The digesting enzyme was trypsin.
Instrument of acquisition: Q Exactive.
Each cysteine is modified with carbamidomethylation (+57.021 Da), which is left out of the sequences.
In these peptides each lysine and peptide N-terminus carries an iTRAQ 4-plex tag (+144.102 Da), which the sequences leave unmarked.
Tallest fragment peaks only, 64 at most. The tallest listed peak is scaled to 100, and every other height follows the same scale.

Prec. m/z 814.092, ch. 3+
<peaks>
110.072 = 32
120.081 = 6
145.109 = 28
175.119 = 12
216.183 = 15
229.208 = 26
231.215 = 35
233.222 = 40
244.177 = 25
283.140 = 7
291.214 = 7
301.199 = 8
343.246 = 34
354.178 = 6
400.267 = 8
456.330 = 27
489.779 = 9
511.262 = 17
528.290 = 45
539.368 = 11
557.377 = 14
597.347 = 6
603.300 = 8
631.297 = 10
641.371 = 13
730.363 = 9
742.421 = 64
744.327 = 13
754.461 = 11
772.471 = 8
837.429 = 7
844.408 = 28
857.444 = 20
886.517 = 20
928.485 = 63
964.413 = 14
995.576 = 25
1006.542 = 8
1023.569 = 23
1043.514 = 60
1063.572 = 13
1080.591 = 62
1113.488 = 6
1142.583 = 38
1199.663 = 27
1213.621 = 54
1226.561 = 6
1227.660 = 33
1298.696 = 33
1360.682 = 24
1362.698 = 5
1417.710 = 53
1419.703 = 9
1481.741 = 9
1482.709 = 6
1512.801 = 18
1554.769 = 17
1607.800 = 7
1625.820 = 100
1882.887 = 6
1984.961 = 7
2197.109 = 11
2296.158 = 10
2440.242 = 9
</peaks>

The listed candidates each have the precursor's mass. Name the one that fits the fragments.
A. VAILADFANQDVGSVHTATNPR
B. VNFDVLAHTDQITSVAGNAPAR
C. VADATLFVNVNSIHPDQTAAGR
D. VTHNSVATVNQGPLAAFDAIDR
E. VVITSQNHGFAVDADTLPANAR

It's E: VVITSQNHGFAVDADTLPANAR. Per candidate, the matched b and y ions number 3 for A, 5 for B, 3 for C, 3 for D and 25 for E.

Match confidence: 0.99
Peaks accounted for: 175.119 -> y1, 528.290 -> y5, 641.371 -> y6, 742.421 -> y7, 857.444 -> y8, 928.485 -> y9, 1043.514 -> y10, 1142.583 -> y11, 1213.621 -> y12, 1360.682 -> y13, 1417.710 -> y14, 1554.769 -> y15, 1984.961 -> y19, 2197.109 -> y21, 244.177 -> b1, 343.246 -> b2, 456.330 -> b3, 557.377 -> b4, 772.471 -> b6, 886.517 -> b7, 1023.569 -> b8, 1080.591 -> b9, 1227.660 -> b10, 1298.696 -> b11, 1512.801 -> b13, 511.262 -> y5-NH3, 539.368 -> b4-H2O, 754.461 -> b6-H2O, 1006.542 -> b8-NH3, 1063.572 -> b9-NH3, 216.183 -> a1, 995.576 -> a8, 1199.663 -> a10, 283.140 -> PAN internal, 354.178 -> PANA internal, 110.072 -> H immonium, 120.081 -> F immonium, 145.109 -> intact tag